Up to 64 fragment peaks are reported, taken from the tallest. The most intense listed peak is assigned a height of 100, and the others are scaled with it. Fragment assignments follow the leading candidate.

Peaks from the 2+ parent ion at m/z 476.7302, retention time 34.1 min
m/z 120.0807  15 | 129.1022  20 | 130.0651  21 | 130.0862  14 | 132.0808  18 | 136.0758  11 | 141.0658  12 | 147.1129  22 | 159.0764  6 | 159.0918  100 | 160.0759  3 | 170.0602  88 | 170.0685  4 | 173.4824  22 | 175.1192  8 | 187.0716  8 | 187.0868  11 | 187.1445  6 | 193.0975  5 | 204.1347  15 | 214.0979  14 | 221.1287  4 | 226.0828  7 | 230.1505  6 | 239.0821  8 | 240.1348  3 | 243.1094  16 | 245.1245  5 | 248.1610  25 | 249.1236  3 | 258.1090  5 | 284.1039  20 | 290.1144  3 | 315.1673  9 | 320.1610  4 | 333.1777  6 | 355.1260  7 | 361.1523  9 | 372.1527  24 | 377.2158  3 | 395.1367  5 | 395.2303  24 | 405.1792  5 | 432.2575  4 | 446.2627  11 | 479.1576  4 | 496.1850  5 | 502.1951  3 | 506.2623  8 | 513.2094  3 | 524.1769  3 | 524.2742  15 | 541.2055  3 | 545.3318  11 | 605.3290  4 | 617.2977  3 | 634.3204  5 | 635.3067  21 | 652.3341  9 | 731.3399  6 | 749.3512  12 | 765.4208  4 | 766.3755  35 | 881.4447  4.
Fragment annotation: {"147.1129": "y1 +K", "248.1610": "y2 +T", "395.2303": "y3 +F", "524.2742": "y4 +E", "652.3341": "y5 +Q", "766.3755": "y6 +N", "129.1022": "y1-H2O", "130.0862": "y1-NH3", "230.1505": "y2-H2O", "377.2158": "y3-H2O", "506.2623": "y4-H2O", "634.3204": "y5-H2O", "635.3067": "y5-NH3", "749.3512": "y6-NH3", "284.1039": "b2-NH3", "541.2055": "b4-NH3", "221.1287": "FT-CO internal", "243.1094": "NQ internal", "249.1236": "FT internal", "258.1090": "QE internal", "372.1527": "NQE internal", "405.1792": "QEF internal", "120.0807": "immonium F", "159.0918": "immonium W"}
Candidate: WNQEFTK
How sure: near certain
PTMs: none; Chemical formula: C44H61N11O13; Calculated mass: 951.4450 Da; Error: +0.9 ppm; Intensity explained: 52%; Bond coverage: 6 of 6; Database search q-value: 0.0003; Source protein: Endoribonuclease Dicer (DICER1, Q9UPY3); Protein's organism: Homo sapiens; Observed mass: 951.446 Da; Stretches of unproven order: none

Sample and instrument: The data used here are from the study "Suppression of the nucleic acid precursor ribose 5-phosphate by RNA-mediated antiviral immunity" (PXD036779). Sample: Homo sapiens. Recorded for this sample: strain: HEK293 (PKR suppressed); material: cells; time: 48 h after transfection; extract: GFP-Trap pull-down, tryptic digest. The proteins were cleaved with trypsin. The measurements were made on Orbitrap Fusion.